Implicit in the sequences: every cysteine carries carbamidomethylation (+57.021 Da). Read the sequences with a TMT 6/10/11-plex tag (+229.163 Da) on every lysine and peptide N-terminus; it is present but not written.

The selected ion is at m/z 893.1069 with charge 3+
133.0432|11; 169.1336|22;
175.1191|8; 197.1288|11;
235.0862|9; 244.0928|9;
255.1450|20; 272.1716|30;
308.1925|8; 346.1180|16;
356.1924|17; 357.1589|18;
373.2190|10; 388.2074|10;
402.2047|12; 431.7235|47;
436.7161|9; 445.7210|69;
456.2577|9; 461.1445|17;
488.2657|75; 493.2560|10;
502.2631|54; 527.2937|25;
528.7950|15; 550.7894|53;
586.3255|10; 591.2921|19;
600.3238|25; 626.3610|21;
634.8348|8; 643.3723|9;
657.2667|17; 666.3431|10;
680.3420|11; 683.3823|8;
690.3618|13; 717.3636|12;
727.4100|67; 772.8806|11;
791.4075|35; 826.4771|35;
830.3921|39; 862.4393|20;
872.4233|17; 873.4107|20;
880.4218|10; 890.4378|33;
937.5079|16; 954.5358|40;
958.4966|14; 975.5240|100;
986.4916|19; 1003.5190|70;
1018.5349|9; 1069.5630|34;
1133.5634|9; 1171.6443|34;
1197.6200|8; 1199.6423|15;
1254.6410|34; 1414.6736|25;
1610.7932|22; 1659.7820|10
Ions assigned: 175.1191 [y1 +R], 272.1716 [y2 +P], 373.2190 [y3 +T], 591.2921 [y5 +AM[Oxidation]], 690.3618 [y6 +V], 791.4075 [y7 +T], 1018.5349 [y9 +QV], 1133.5634 [y10 +D], 643.3723 [b3 +RQE], 402.2047 [b4++ +C], 890.4378 [b5 +S], 445.7210 [b5++], 1003.5190 [b6 +I], 502.2631 [b6++], 550.7894 [b7++ +P], 1199.6423 [b8 +V], 600.3238 [b8++], 680.3420 [b9++ +C], 772.8806 [b11++ +GQ], 1659.7820 [b12 +D], 830.3921 [b12++], 255.1450 [y2-NH3], 356.1924 [y3-NH3], 456.2577 [y4-CH4SO], 527.2937 [y5-CH4SO], 626.3610 [y6-CH4SO], 727.4100 [y7-CH4SO], 826.4771 [y8-CH4SO], 954.5358 [y9-CH4SO], 1069.5630 [y10-CH4SO], 1197.6200 [y11-CH4SO], 1254.6410 [y12-CH4SO], 1414.6736 [y13-CH4SO], 1610.7932 [y15-CH4SO], 872.4233 [b5-H2O], 873.4107 [b5-NH3], 436.7161 [b5-H2O++], 986.4916 [b6-NH3], 493.2560 [b6-H2O++], 862.4393 [a5], 975.5240 [a6], 1171.6443 [a8], 169.1336 [int(PV-CO)], 197.1288 [int(PV)], 244.0928 [int(QD)], 346.1180 [int(CGQ)], 357.1589 [int(PVC)], 461.1445 [int(CGQD)], 657.2667 [int(PVCGQD)], 133.0432 [C(cam) immonium]
Likeliest peptide: RQECSIPVCGQDQVTVAM[Oxidation]TPR
How sure: 0.99
Modified residues: oxidation on M18; Cleavages seen: 15 of 20; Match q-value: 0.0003; Order not fixed by the main ion series: R1-E3, G10-Q11, Q13-V14, A17-M18

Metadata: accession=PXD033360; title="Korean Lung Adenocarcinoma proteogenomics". Sample species: Homo sapiens. Digest: trypsin. Instrument: Q Exactive (fragmentation by HCD).